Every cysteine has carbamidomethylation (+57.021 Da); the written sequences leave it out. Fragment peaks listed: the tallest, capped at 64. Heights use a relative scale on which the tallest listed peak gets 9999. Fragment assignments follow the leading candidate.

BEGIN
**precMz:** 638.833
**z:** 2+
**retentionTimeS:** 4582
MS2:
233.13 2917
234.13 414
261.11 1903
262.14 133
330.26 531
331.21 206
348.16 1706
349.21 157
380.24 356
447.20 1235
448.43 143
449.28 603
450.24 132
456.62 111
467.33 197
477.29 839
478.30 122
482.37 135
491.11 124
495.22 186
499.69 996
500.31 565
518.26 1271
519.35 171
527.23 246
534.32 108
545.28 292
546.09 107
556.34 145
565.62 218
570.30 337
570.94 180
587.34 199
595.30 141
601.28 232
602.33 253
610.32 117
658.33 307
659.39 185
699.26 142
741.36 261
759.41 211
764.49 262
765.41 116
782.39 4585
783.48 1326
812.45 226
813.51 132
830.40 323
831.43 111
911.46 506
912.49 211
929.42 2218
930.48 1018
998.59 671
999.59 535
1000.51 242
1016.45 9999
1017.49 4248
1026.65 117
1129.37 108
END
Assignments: 234.13 = y2 +SK, 447.20 = y4 +VN, 518.26 = y5 +A, 782.39 = y7 +YT, 1016.45 = y9 +SF, 261.11 = b2 +FI, 658.33 = b5 +SFY, 759.41 = b6 +T, 830.40 = b7 +A, 601.28 = y6-H2O, 602.33 = y6-NH3, 764.49 = y7-H2O, 998.59 = y9-H2O, 499.69 = y9-H2O 2+, 477.29 = b4-H2O, 741.36 = b6-H2O, 812.45 = b7-H2O, 233.13 = a2, 348.16 = y3 or b3, 929.42 = y8 or b8, 478.30 = b4-H2O isotope, 519.35 = y5 isotope, 783.48 = y7 isotope, 813.51 = b7-H2O isotope, 831.43 = b7 isotope, 999.59 = y9-H2O isotope, 1017.49 = y9 isotope
Suggested sequence: FISFYTAVNSK
Match probability: 99%
Modified residues: none
Theoretical neutral mass: 1275.6499 Da
Share of listed intensity explained: 82%
Bonds covered: 6 of 10
From protein: P146 adhesin like-protein, p97 paralog (p146, Q5ZZM3)
Species: Mesomycoplasma hyopneumoniae
Precursor neutral mass: 1275.651 Da

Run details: Species listed for the study: Mesomycoplasma hyopneumoniae 232 and Mycoplasma feriruminatoris. Recorded for this sample: strain: 232; material: cells; medium: Hayflick medium without glucose with 0.5% sodium pyruvate; time: 48 h growth. Digestion: trypsin. Data were collected with CID fragmentation on LTQ Orbitrap Velos. Fragments were measured at unit resolution, so match them within 0.5 m/z.